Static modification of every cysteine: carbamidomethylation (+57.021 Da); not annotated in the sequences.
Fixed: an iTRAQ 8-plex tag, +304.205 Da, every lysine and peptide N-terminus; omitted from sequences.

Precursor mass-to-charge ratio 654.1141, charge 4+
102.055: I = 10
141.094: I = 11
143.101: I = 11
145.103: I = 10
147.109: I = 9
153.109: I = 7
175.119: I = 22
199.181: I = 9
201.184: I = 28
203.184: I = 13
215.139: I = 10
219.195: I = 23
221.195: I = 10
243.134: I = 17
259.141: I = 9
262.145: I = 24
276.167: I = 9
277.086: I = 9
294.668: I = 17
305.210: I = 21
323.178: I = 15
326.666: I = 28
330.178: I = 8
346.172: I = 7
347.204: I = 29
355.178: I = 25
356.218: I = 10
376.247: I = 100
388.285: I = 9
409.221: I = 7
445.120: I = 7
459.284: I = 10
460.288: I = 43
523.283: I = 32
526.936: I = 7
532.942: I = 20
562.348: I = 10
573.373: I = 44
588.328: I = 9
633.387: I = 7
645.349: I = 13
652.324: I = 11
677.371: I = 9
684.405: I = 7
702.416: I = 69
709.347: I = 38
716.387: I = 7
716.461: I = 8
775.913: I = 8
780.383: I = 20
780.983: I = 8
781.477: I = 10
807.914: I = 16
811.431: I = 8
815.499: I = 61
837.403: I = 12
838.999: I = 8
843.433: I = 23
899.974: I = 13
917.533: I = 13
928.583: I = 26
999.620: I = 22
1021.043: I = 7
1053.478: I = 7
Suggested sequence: AM[Oxidation]EGAGTDEKALIEILATR
Reliability: 0.99
Alternative assignments: none close
Precursor error: -1.2 ppm
Backbone bonds with an ion: 17 of 18
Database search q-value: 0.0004
Order not shown by the fragments: T7-D8
Fragment assignments: 376.247 is b1; 702.416 is y6; 815.499 is y7; 573.373 is y5; 460.288 is y4; 709.347 is b4; 523.283 is b2; 347.204 is y3; 928.583 is y8; 843.433 is b11^2+; 175.119 is y1; 999.620 is y9; 305.210 is cleaved tag; 780.383 is b5; 243.134 is int IE; 807.914 is b10^2+; 917.533 is y14^2+; 899.974 is b12^2+; 645.349 is b4-CH4SO; 837.403 is b6; 652.324 is b3; 781.477 is y11^2+ isotope; 215.139 is int IE-CO; 102.055 is immonium E; 562.348 is int EK; 356.218 is int LIE; 459.284 is b2-CH4SO; 259.141 is y2-NH3; 588.328 is b3-CH4SO; 276.167 is y2; 677.371 is int DEK; 277.086 is int M[Oxidation]E; 780.983 is y11^2+; 330.178 is y3-NH3; 716.461 is y10^2+; 633.387 is int EKA; 716.387 is b5-CH4SO; 684.405 is y6-H2O; 1021.043 is b14^2+; 1053.478 is b8

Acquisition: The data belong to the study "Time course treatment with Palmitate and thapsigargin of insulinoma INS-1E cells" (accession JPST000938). Sample from Rattus rattus. Experimental condition: material: INS-1E insulinoma cells; strain: INS-1E. Digestion: trypsin. Mass spectrometer LTQ Orbitrap Velos, fragmentation HCD.